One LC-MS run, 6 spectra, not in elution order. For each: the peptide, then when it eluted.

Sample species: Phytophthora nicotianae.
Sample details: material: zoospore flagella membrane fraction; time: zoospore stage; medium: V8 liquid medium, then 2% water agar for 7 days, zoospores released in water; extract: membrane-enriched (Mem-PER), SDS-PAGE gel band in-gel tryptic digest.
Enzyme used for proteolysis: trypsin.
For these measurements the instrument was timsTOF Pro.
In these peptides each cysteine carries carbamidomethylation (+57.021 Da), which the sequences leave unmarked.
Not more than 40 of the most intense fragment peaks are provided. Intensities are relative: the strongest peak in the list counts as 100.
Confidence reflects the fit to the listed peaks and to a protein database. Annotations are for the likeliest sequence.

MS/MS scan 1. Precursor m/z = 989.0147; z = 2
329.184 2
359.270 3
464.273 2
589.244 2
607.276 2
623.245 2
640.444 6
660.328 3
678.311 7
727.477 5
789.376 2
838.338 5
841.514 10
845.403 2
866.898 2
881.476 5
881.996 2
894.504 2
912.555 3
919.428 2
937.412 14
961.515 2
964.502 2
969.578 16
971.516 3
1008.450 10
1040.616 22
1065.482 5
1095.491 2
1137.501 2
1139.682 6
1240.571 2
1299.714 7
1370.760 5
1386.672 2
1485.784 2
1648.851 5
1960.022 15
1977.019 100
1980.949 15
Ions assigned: 359.270 = y3 | 640.444 = y6 | 727.477 = y7 | 841.514 = y8 | 912.555 = y9 | 969.578 = y10 | 1040.616 = y11 | 1139.682 = y12 | 1299.714 = y13 | 1370.760 = y14 | 1485.784 = y15 | 1648.851 = y16 | 881.476 = y17²⁺ | 329.184 = b3 | 607.276 = b5 | 678.311 = b6 | 838.338 = b7 | 937.412 = b8 | 1008.450 = b9 | 1065.482 = b10 | 1977.019 = prec
Putative IDs:
1. SQIYDACVAGANSPLALVK [99%]
tR = 32.7 min

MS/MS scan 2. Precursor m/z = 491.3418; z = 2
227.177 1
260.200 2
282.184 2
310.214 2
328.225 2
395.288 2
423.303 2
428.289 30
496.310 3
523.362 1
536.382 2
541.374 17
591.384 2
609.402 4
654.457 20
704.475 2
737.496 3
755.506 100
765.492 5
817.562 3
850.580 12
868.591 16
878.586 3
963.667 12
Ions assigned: 260.200 = y2 | 428.289 = y4 | 541.374 = y5 | 654.457 = y6 | 755.506 = y7 | 868.591 = y8 | 227.177 = b2 | 328.225 = b3 | 737.496 = y7-H2O | 850.580 = y8-H2O | 310.214 = b3-H2O | 423.303 = b4-H2O | 536.382 = b5-H2O | 704.475 = b7-H2O | 817.562 = b8-H2O | 282.184 = int. LPA
Putative IDs:
1. LLTLLPALK [99%]
tR = 35.2 min

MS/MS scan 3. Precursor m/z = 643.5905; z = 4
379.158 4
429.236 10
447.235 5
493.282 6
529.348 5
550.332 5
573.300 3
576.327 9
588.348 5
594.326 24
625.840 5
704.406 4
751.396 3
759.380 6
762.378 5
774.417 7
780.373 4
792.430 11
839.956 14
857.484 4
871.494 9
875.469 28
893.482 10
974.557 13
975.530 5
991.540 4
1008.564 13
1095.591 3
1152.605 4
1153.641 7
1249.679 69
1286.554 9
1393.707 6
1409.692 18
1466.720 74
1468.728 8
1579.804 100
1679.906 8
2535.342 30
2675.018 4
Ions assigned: 529.348 = y4 | 871.494 = y7 | 1008.564 = y8 | 1095.591 = y9 | 1152.605 = y10 | 1249.679 = y11 | 1409.692 = y12 | 1466.720 = y13 | 1579.804 = y14 | 774.417 = y21³⁺ | 493.282 = b4 | 594.326 = b5 | 792.430 = b7 | 893.482 = b8 | 447.235 = b8²⁺ | 991.540 = y8-NH3 | 875.469 = b8-H2O
Putative IDs:
1. LHELTPTTVLGCPGSHNDIIQLR [99%]
tR = 30.3 min

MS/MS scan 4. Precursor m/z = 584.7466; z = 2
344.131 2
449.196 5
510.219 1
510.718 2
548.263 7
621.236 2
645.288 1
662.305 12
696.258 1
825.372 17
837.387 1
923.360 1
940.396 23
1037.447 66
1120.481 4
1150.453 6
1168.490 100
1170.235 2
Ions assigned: 449.196 = y3 | 548.263 = y4 | 662.305 = y5 | 825.372 = y6 | 940.396 = y7 | 1037.447 = y8 | 344.131 = b3 | 621.236 = b5 | 645.288 = y5-NH3 | 923.360 = y7-NH3 | 510.219 = y8-H2O²⁺ | 510.718 = y8-NH3²⁺ | 1168.490 = prec
Putative IDs:
1. MPDYNVCNR [99%]
tR = 13.3 min

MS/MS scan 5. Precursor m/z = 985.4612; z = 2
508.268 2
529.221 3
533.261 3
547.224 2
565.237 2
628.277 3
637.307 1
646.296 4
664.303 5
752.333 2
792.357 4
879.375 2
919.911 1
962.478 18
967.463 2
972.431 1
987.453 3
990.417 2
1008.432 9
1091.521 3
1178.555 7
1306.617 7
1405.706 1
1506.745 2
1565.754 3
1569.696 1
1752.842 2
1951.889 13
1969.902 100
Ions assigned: 508.268 = y3 | 637.307 = y4 | 752.333 = y5 | 962.478 = y7 | 1091.521 = y8 | 1178.555 = y9 | 1306.617 = y10 | 1506.745 = y12 | 565.237 = b6 | 664.303 = b7 | 792.357 = b8 | 879.375 = b9 | 1008.432 = b10 | 547.224 = b6-H2O | 646.296 = b7-H2O | 990.417 = b10-H2O | 1969.902 = prec
Putative IDs:
1. MSSASTVQSEPIDEWFR [99%]
tR = 33.6 min

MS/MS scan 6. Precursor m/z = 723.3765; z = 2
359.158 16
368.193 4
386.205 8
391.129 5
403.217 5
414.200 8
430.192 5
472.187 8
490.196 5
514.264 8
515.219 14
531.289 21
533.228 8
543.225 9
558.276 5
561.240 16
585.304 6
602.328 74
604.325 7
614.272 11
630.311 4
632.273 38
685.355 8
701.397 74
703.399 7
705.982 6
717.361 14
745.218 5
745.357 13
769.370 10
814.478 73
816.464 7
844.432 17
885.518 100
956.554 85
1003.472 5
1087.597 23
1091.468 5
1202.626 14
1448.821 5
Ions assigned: 531.289 = y4 | 602.328 = y5 | 701.397 = y6 | 814.478 = y7 | 885.518 = y8 | 956.554 = y9 | 1087.597 = y10 | 1202.626 = y11 | 359.158 = b4 | 490.196 = b5 | 561.240 = b6 | 632.273 = b7 | 745.357 = b8 | 844.432 = b9 | 386.205 = y3-NH3 | 514.264 = y4-NH3 | 585.304 = y5-NH3 | 472.187 = b5-H2O | 543.225 = b6-H2O | 717.361 = a8
Putative IDs:
1. SGVDMAALVAQQQK [99%]
tR = 26.5 min